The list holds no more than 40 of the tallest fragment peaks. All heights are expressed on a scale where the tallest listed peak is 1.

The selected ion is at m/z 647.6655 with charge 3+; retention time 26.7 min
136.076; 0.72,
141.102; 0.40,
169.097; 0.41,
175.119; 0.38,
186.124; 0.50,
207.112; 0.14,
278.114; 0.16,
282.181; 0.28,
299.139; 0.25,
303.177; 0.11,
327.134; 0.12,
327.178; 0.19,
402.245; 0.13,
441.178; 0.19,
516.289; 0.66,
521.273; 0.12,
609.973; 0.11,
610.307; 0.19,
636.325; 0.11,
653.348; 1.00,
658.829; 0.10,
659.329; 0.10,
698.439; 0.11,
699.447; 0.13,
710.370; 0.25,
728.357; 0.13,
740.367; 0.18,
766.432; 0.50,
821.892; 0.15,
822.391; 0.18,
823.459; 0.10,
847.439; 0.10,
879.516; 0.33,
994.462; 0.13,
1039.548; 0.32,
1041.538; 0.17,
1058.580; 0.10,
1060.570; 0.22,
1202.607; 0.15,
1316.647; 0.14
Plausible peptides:
1. (cam)-IKYYNYC(cam)LIHNVQR (prob. 60%)
2. IK(cam)YYNYC(cam)LIHNVQR (prob. 15%)
Too few site-determining ions to place the modification firmly.
Neutral mass: 1939.975 Da
What each peak is (top candidate): imm Y 136.076, b2-18(2+) 141.102, y1 175.119, internal YN 278.114, b2-17 282.181, internal YY-28 299.139, y2 303.177, internal YY 327.134, y5(2+) 327.178, y3 402.245, internal YYN 441.178, y4 516.289, y5-17 636.325, y5 653.348, y10(2+) 658.829, y10(2+) M+1 659.329, y11(2+) 740.367, y6 766.432, y12(2+) 821.892, y12(2+) M+1 822.391, y7 879.516, y8 1039.548, y9 1202.607, y10 1316.647

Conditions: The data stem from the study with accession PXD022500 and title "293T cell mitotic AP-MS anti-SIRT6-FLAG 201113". Sample species: Homo sapiens. Sample details: strain: HEK293T; material: cells; treatment: paclitaxel (mitotic arrest); time: mitosis; medium: DMEM with 10% fetal bovine serum; extract: anti-FLAG immunoprecipitation, in-gel digest. Proteins were proteolysed with trypsin. The instrument in this experiment was Q Exactive HF; ions were fragmented by HCD.